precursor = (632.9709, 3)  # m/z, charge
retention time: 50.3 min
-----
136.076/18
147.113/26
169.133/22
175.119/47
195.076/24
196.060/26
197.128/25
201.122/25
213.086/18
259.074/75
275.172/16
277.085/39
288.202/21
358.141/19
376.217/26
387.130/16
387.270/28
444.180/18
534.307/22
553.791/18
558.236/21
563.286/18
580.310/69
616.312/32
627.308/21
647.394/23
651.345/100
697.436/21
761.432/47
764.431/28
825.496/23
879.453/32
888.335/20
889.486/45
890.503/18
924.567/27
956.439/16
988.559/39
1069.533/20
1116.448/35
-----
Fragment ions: y_1 +K 147.11; y_2 +Q 275.17; y_3 +T 376.22; y_5 +GF 580.31; y_6 +A 651.35; y_7 +I 764.43; y_8 +D 879.45; y_5-NH3 563.29; b_3-NH3 387.13; b_7-NH3 888.34; b_7-H2O(2+) 444.18; b_9-NH3 1116.45; b_9-H2O(2+) 558.24
Ranked matches:
  QQM(+15.99)EEKDLDIAGFTQK | 0.90
Modifications: oxidation on M3
Calculated mass: 1895.8935 Da
Precursor error: -1.4 ppm
Intensity explained: 36%
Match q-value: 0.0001
Source protein: Unconventional myosin-XVIIIa (Myo18a, Q9JMH9)
Species: Mus musculus
Measured neutral mass: 1895.891 Da
Probably mixed in: EM(+15.99)VQNLM(+15.99)VLR (2+), giving y_1 175.12; b_2 277.09; y_2 288.20; y_3 387.27; y_4 534.31; y_5 647.39; y_6 761.43; y_7 889.49; y_8 988.56

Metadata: The sample was prepared from Mus musculus. Experimental condition: strain: C57BL/6; material: jejunum enterocytes. The proteins had been digested by trypsin. Fragmentation used: HCD.